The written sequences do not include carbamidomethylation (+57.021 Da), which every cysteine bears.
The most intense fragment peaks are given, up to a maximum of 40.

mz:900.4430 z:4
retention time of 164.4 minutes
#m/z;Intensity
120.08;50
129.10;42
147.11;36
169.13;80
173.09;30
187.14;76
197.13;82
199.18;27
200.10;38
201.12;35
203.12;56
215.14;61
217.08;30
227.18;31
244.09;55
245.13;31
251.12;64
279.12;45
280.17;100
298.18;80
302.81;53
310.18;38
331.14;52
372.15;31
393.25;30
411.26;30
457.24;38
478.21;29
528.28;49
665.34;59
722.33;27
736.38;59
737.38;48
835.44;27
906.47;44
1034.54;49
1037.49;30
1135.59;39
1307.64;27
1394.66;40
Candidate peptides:
  FMAQMLSEVAGDQPVTILTATSGDTGAAVAHAFYK (strong)
Chemical formula: C159H248N40O51S2 | Theoretical neutral mass: 3597.7484 Da | Error: -1.5 ppm | Explained intensity: 90% | Bond coverage: 16 of 34 | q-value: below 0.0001 | Source protein: Threonine synthase (thrC, B4F2U9) | Location: 113-147 | Taxon: Proteus mirabilis | Neutral mass: 3597.743 Da | Order not fixed by the main ion series: F1-M2, A3-Q4, M5-L6, S7-V9, A10-T21, G23-D24, G26-A27
Annotated peaks:
- imm. F, 120.08
- y1-H2O, 129.10
- y1, 147.11
- internal PV-CO, 169.13
- internal TA, 173.09
- internal TI-CO, 187.14
- internal PV, 197.13
- internal IL-CO, 199.18
- internal AQ, 200.10
- internal LS, 201.12
- internal TI, 215.14
- internal SE, 217.08
- internal IL, 227.18
- internal DQ, 244.09
- internal ML, 245.13
- a2, 251.12
- b2, 279.12
- internal PVT-H2O, 280.17
- internal PVT, 298.18
- y2, 310.18
- internal MAQ, 331.14
- internal AGDQ, 372.15
- internal PVTI, 411.26
- y3, 457.24
- b4, 478.21
- y4, 528.28
- y5, 665.34
- b6, 722.33
- y6, 736.38
- y7, 835.44
- y8, 906.47
- y10, 1034.54
- b9, 1037.49
- y11, 1135.59
- y13, 1307.64
- y14, 1394.66

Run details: Species listed for the study: Candida albicans and Proteus mirabilis HI4320. Experimental condition: strain: HI4320; medium: KBM cell culture medium; treatment: none (unconditioned medium); time: 5 h. The peptides come from proteins digested with trypsin. Instrument for these spectra: Q Exactive HF.